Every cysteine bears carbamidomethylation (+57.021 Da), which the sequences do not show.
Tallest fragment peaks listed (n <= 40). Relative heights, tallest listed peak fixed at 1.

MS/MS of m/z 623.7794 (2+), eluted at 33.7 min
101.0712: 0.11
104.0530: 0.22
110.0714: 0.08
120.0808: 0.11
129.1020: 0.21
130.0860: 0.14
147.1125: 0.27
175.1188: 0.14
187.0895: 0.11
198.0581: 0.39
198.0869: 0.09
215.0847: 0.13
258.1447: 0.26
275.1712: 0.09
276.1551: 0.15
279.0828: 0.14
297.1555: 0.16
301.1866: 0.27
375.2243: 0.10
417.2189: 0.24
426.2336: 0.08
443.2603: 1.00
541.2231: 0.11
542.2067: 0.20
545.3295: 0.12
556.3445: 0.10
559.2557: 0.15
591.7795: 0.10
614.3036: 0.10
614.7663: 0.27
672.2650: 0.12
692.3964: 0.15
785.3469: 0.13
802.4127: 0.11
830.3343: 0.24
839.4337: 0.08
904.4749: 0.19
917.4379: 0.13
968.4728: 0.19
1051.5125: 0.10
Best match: MM(+15.99)EM(+15.99)FGLVEK (0.50); M(+15.99)MEM(+15.99)FGLVEK (0.45)
The fragments leave the site open.
From protein: Collagen alpha-1(XIV) chain (COL14A1, Q05707)
Location: 1232-1241
Organism: Homo sapiens
Fragment assignments, assuming the first:
101.0712: 0.11 unassigned
104.0530: 0.22 immonium M
110.0714: 0.08 unassigned
120.0808: 0.11 immonium F
129.1020: 0.21 y1-H2O
130.0860: 0.14 y1-NH3
147.1125: 0.27 y1
175.1188: 0.14 unassigned
187.0895: 0.11 unassigned
198.0581: 0.39 unassigned
198.0869: 0.09 unassigned
215.0847: 0.13 b2-CH4SO
258.1447: 0.26 y2-H2O
275.1712: 0.09 unassigned
276.1551: 0.15 y2
279.0828: 0.14 b2
297.1555: 0.16 unassigned
301.1866: 0.27 unassigned
375.2243: 0.10 y3
417.2189: 0.24 unassigned
426.2336: 0.08 unassigned
443.2603: 1.00 unassigned
541.2231: 0.11 unassigned
542.2067: 0.20 unassigned
545.3295: 0.12 y5
556.3445: 0.10 unassigned
559.2557: 0.15 unassigned
591.7795: 0.10 precursor-CH4SO²⁺
614.3036: 0.10 unassigned
614.7663: 0.27 unassigned
672.2650: 0.12 unassigned
692.3964: 0.15 y6
785.3469: 0.13 unassigned
802.4127: 0.11 unassigned
830.3343: 0.24 unassigned
839.4337: 0.08 y7
904.4749: 0.19 y8-CH4SO
917.4379: 0.13 unassigned
968.4728: 0.19 y8
1051.5125: 0.10 y9-CH4SO

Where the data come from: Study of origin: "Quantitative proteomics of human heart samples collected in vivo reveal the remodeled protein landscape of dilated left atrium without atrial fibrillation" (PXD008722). Origin (species): Homo sapiens. Experimental condition: material: right atrium biopsy; clinical group: mitral valve regurgitation; fraction: 2. Proteins were digested with trypsin. Mass spectrometer: Q Exactive. Fragmentation method: HCD.